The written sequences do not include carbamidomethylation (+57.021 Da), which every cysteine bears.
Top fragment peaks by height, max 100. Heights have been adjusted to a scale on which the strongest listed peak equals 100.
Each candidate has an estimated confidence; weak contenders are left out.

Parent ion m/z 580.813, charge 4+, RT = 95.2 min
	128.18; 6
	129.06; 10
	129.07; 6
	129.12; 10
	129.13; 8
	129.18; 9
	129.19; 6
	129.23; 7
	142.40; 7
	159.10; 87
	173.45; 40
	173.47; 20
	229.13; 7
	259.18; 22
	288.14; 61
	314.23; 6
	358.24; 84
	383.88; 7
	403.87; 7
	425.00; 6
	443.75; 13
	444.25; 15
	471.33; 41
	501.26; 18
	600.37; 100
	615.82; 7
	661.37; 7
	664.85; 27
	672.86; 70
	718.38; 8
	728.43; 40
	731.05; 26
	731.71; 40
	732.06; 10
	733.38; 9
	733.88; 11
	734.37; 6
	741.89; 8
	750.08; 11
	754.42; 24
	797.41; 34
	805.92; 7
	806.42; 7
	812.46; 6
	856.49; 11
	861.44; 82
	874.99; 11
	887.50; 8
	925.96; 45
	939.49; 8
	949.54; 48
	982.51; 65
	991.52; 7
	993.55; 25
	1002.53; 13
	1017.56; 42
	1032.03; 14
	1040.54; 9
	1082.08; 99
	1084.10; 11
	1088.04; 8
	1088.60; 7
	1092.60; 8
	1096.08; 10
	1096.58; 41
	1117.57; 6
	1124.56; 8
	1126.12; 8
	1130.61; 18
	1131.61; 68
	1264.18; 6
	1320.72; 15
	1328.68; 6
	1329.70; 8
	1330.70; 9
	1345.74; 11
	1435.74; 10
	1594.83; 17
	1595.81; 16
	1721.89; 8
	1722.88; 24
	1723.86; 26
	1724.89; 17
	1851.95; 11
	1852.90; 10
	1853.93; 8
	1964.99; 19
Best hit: LQVLEQQHVIDDLSLERER 0.99
Modified residues: none | Calculated mass: 2319.2183 Da | Explained intensity: 61% | Bond coverage: 15 of 18 | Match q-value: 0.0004 | Species: Mus musculus | Measured neutral mass: 2319.223 Da | Order taken from the database: I10-D11, L13-L15
Matched peaks: 159.10 [z1], 259.18 [c2], 288.14 [z2], 358.24 [c3], 443.75 [z7^2], 444.25 [z3], 471.33 [c4], 501.26 [z8^2], 600.37 [c5], 664.85 [z11^2], 718.38 [c12^2], 728.43 [c6], 731.05 [z18^3], 733.38 [z12^2], 733.88 [z12^2+i], 797.41 [z13^2], 856.49 [c7], 861.44 [z14^2], 874.99 [c15^2], 887.50 [z7+H], 925.96 [z15^2], 939.49 [c16^2], 982.51 [z16^2], 993.55 [c8], 1002.53 [z8+H], 1017.56 [c17^2], 1032.03 [z17^2], 1082.08 [c18^2], 1092.60 [c9], 1096.08 [z18^2], 1320.72 [c11], 1328.68 [z11], 1329.70 [z11+H], 1330.70 [z11+H+i], 1435.74 [c12], 1594.83 [z13+H], 1721.89 [z14], 1722.88 [z14+H]

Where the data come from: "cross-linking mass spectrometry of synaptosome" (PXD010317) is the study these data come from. The material is from Mus musculus. The sample: run type: fraction series; strain: C57BL/6; material: cerebellum; extract: synaptosome fraction; treatment: DSSO cross-linking; fraction: SCX fraction 17. The enzyme used for digestion was trypsin. Acquisition details: instrument LTQ Orbitrap Elite, fragmentation ETD.